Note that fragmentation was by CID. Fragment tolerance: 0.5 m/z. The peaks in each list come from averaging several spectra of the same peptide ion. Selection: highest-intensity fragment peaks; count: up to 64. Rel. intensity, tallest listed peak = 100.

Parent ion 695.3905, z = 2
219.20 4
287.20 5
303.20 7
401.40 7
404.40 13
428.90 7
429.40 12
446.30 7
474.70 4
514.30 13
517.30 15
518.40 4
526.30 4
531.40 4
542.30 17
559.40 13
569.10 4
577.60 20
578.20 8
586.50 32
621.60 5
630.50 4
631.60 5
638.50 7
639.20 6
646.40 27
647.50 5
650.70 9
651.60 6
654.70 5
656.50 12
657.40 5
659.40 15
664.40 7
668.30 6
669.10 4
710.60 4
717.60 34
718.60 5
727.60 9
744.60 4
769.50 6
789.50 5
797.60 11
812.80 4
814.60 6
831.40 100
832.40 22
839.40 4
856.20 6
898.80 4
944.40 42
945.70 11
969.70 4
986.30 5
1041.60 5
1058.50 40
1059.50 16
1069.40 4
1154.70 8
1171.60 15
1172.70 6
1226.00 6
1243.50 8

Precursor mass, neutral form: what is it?
The neutral mass is 1388.766 Da, from (m/z − 1.00728) × 2.

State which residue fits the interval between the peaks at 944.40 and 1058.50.
Spacing 114.10 -> asparagine (N), residue mass 114.04.

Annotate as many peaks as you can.
303.20 [y3+ +GVK] | 404.40 [y4+ +T] | 517.30 [y5+ +L] | 646.40 [y6+ +E] | 717.60 [y7+ +A] | 831.40 [y8+ +N] | 944.40 [y9+ +L] | 1058.50 [y10+ +N] | 1171.60 [y11+ +L] | 586.50 [y11++] | 219.20 [b2+ +FA] | 446.30 [b4+ +LN] | 559.40 [b5+ +L] | 986.30 [b9+] | 1243.50 [b12+ +TGV] | 1041.60 [y10-NH3+] | 1154.70 [y11-NH3+] | 429.40 [b4-NH3+] | 542.30 [b5-NH3+] | 1069.40 [b10-H2O+] | 531.40 [a5+] | 518.40 [y5+ iso1] | 647.50 [y6+ iso1] | 718.60 [y7+ iso1] | 832.40 [y8+ iso1] | 1059.50 [y10+ iso1] | 1172.70 [y11+ iso1]

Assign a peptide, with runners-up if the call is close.
FALNLNAELTGVK 99%

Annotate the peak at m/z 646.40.
The peak at m/z 646.40 belongs to y6+, i.e. the last 6 residues (ELTGVK), charge 1+.

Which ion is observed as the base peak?
That peak, m/z 831.40, is y8+: the last 8 residues (NAELTGVK), charge 1+.

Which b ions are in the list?
b2, b4, b5, b9 and b12.

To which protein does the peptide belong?
UPF0587 protein C2D10.03c (Ess1, O74797), residues 4 to 16.